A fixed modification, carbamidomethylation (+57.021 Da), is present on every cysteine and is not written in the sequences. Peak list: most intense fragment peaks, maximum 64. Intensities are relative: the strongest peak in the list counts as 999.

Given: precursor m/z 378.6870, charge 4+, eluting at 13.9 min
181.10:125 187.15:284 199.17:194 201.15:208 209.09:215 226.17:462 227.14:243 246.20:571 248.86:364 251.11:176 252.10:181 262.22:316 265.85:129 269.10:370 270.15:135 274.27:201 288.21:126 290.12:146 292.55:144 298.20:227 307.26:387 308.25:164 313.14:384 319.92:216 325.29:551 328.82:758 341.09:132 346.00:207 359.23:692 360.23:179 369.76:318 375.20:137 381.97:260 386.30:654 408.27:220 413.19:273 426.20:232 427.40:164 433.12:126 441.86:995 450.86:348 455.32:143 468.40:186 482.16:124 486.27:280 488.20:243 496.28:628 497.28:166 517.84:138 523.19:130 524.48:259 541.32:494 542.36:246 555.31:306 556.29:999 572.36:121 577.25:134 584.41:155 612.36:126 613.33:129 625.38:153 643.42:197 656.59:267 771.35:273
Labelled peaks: y2 +AR = 246.20; y3 +L = 359.23; y4 +H = 496.28; y4(2+) = 248.86; y5(2+) +C = 328.82; y6 +N(+0.98) = 771.35; y6(2+) = 386.30; y7(2+) +E = 450.86; y8(2+) +A = 486.27; b2 +KP = 226.17; b3 +V = 325.29; b4 +T = 426.20; b5 +D = 541.32; b6 +A = 612.36; b10(2+) = 577.25; b4-H2O = 408.27; y3 13C = 360.23; y4 13C = 497.28
Likeliest peptide: KPVTDAEN(+0.98)CHLAR (confidence 99%)
Error: -0.6 ppm; Intensity explained: 39%; Bond coverage: 10 of 12; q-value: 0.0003; Organism: Bos taurus

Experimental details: Organism(s): Mus musculus. Proteins were proteolysed with trypsin. Spectra were recorded on Orbitrap Eclipse using HCD fragmentation. Fragment tolerance: 0.5 m/z.